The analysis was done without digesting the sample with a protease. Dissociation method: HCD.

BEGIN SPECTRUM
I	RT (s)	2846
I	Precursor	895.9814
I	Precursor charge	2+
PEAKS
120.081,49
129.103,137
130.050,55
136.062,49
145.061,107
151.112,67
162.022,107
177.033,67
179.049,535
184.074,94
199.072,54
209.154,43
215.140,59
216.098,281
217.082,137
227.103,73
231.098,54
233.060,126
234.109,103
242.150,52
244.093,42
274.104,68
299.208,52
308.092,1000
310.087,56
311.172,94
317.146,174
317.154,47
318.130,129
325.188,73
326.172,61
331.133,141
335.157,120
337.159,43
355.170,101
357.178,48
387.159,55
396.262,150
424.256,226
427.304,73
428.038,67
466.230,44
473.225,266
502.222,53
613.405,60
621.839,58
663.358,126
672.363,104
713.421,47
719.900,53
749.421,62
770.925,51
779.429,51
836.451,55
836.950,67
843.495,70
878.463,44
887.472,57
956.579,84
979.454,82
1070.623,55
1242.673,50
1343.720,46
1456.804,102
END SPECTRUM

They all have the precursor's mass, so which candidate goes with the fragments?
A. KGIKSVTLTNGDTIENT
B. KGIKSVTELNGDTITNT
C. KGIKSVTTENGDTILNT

Choice B (KGIKSVTELNGDTITNT).

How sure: firm, 99%
Fragment ions:
216.10	y2-H2O
217.08	y2-NH3
234.11	y2
274.10	int. GDT
299.21	b3
317.15	y3-H2O
318.13	y3-NH3
335.16	y3
357.18	int. ELN
427.30	b4
613.41	b6
621.84	b12 2+
663.36	b13-H2O 2+
672.36	b13 2+
719.90	b14-H2O 2+
779.43	b15 2+
836.45	b16 2+
836.95	b16 2+ 13C
843.50	b8
887.47	precursor-NH3 2+
956.58	b9
1070.62	b10
1242.67	b12
1343.72	b13
1456.80	b14